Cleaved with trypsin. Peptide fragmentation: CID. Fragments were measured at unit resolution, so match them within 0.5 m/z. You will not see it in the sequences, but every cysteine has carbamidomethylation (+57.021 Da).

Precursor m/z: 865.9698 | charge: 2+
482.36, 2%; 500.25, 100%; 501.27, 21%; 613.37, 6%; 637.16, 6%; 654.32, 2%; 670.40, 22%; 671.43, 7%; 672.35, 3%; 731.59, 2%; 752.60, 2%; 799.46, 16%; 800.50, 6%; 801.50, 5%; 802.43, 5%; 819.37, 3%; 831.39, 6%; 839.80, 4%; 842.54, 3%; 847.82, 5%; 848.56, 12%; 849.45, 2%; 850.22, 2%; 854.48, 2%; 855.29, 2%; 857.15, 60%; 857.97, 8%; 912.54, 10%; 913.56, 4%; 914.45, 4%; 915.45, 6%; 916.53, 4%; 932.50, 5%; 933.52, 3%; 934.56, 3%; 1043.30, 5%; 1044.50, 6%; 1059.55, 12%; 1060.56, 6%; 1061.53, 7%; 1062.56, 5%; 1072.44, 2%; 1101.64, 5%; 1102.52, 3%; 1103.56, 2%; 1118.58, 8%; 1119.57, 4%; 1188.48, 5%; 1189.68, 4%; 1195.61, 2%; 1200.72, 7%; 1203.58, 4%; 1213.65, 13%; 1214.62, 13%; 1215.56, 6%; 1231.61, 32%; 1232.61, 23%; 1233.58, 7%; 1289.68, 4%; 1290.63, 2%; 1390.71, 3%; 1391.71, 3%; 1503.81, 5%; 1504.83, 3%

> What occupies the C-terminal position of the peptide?
Arginine (R).

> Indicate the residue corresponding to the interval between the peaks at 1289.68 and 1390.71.
The interval measures 101.03 and matches threonine (T), residue mass 101.05.

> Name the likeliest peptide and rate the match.
1) QVLTTEFIEGIPLDR [confident]

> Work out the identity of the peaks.
482.36: y4-H2O, 500.25: y4, 501.27: y4 M+1, 613.37: y5, 654.32: b6-H2O, 670.40: y6, 671.43: y6 M+1, 672.35: b6, 799.46: y7, 800.50: y7 M+1, 802.43: b7-NH3, 819.37: b7, 857.15: p-H2O++, 912.54: y8, 913.56: y8 M+1, 914.45: b8-H2O, 915.45: b8-NH3, 916.53: b8-NH3 M+1, 932.50: b8, 933.52: b8 M+1, 1044.50: b9-NH3, 1059.55: y9, 1060.56: y9 M+1, 1061.53: b9, 1062.56: b9 M+1, 1101.64: b10-NH3, 1102.52: b10-NH3 M+1, 1118.58: b10, 1119.57: b10 M+1, 1213.65: b11-H2O, 1214.62: b11-NH3, 1215.56: b11-NH3 M+1, 1231.61: b11, 1232.61: b11 M+1, 1289.68: y11, 1290.63: y11 M+1, 1390.71: y12, 1391.71: y12 M+1, 1503.81: y13, 1504.83: y13 M+1

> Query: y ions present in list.
y4, y5, y6, y7, y8, y9, y11, y12 and y13.

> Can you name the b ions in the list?
b6, b7, b8, b9, b10 and b11.

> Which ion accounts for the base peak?
The signal at m/z 500.25 is annotated y4: the last 4 residues (PLDR), charge 1+.